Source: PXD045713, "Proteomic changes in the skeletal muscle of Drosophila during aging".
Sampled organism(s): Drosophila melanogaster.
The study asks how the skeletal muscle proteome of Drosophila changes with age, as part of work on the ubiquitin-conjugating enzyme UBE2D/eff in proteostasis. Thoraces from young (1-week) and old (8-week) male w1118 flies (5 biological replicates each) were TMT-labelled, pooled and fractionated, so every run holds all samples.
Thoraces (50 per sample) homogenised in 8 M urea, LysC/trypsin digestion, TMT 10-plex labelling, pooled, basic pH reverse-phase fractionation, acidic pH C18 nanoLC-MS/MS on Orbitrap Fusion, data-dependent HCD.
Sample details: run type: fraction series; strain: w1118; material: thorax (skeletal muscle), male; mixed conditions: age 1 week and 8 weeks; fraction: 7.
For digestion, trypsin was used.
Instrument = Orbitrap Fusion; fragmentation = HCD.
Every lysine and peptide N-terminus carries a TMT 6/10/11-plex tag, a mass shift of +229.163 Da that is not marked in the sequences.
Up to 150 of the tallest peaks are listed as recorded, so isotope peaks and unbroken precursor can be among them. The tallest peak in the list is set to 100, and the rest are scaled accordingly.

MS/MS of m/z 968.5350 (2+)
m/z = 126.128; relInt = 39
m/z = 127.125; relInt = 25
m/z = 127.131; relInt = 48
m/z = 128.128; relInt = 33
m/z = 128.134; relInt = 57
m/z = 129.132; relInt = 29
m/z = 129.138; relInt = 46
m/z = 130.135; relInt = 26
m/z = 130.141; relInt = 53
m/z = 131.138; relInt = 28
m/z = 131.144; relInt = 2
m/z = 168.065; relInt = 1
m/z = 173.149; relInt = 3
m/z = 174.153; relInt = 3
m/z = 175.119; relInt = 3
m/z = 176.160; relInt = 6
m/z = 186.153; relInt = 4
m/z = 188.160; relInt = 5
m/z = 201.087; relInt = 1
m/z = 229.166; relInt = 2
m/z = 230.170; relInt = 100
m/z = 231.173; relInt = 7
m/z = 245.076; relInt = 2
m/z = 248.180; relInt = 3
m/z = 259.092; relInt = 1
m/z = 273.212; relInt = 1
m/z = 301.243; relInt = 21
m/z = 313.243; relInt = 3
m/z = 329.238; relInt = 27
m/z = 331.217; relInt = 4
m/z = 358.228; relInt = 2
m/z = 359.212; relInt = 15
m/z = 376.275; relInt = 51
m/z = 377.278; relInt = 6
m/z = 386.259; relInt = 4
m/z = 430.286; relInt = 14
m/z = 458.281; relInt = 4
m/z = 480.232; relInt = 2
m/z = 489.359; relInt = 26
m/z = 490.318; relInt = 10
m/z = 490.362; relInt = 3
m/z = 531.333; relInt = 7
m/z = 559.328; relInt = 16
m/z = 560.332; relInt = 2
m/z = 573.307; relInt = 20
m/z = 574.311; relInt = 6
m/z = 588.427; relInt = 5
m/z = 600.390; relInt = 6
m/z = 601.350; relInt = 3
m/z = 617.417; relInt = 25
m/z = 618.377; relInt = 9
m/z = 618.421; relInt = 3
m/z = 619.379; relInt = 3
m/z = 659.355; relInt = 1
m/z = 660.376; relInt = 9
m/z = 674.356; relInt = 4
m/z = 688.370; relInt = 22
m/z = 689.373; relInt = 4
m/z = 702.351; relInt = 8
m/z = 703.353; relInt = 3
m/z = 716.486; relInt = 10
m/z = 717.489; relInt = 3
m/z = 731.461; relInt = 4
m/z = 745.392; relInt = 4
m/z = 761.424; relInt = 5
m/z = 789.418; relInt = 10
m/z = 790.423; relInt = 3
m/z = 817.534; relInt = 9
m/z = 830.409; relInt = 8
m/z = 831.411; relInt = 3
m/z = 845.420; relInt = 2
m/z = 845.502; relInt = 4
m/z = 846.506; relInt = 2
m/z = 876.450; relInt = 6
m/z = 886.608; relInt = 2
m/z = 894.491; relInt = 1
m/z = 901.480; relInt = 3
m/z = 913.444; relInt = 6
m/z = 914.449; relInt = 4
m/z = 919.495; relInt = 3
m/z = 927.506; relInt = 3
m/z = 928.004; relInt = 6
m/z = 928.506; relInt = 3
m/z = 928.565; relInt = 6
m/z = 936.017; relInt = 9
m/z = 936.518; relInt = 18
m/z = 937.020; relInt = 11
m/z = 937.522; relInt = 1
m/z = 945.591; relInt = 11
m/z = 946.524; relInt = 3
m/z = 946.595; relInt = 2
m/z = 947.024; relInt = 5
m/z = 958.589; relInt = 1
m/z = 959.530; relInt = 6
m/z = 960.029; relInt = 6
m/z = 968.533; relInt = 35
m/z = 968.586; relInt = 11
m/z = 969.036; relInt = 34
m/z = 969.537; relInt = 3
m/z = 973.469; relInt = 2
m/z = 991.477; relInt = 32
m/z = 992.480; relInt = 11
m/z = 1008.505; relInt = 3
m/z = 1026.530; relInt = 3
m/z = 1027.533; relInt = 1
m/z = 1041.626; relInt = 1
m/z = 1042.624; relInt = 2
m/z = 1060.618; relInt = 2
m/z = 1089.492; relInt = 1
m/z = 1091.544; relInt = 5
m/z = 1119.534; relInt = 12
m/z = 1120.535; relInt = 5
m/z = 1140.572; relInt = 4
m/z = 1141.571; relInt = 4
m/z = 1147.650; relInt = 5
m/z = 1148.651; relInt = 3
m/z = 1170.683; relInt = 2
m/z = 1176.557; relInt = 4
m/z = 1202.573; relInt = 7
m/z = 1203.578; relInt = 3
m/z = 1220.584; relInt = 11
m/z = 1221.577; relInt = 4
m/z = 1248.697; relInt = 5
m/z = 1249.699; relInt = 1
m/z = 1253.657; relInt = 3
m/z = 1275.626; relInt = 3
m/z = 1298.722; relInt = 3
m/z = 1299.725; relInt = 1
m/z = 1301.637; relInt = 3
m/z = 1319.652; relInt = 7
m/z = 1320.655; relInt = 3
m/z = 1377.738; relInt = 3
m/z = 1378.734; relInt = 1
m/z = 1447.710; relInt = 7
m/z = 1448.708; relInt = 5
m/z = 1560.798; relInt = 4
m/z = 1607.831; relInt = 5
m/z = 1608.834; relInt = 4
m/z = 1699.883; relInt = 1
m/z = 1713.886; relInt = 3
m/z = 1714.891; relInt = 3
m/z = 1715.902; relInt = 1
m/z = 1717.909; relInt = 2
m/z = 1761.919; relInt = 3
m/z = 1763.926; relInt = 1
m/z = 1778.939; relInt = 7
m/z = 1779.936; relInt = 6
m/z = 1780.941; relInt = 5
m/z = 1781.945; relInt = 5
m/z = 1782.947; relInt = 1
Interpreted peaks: 126.128 tag reporter, 127.125 tag reporter, 127.131 tag reporter, 128.128 tag reporter, 128.134 tag reporter, 129.132 tag reporter, 129.138 tag reporter, 130.135 tag reporter, 130.141 tag reporter, 131.138 tag reporter, 131.144 tag reporter, 230.170 tag ion, 231.173 tag ion iso1, 259.092 internal EE, 301.243 a1, 329.238 b1, 376.275 y1, 377.278 y1 iso1, 430.286 b2, 489.359 y2, 490.362 y2 iso1, 531.333 a3, 559.328 b3, 560.332 b3 iso1, 600.390 y3-NH3, 617.417 y3, 618.421 y3 iso1, 660.376 a4, 688.370 b4, 689.373 b4 iso1, 716.486 y4, 717.489 y4 iso1, 761.424 a5, 789.418 b5, 790.423 b5 iso1, 817.534 y5, 876.450 b6, 928.565 y6-NH3, 945.591 y6, 946.595 y6 iso1, 959.530 precursor-H2O++, 960.029 precursor-H2O++ iso1, 968.533 precursor++, 969.036 precursor++ iso1, 969.537 precursor++ iso2, 973.469 b7-H2O, 991.477 b7, 992.480 b7 iso1, 1060.618 y7, 1091.544 a8, 1119.534 b8, 1120.535 b8 iso1, 1147.650 y8, 1148.651 y8 iso1, 1202.573 b9-H2O, 1203.578 b9-H2O iso1, 1220.584 b9, 1221.577 b9 iso1, 1248.697 y9, 1249.699 y9 iso1, 1301.637 b10-H2O, 1319.652 b10, 1320.655 b10 iso1, 1377.738 y10, 1378.734 y10 iso1, 1447.710 b11, 1448.708 b11 iso1, 1560.798 b12, 1607.831 y12, 1608.834 y12 iso1
Best match: VTEETSDQTVQLK
Reliability: 99%
PTMs: only the fixed ones
Precursor error: -0.6 ppm
Cleavages seen: 12 of 12
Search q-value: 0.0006
Neutral mass: 1935.055 Da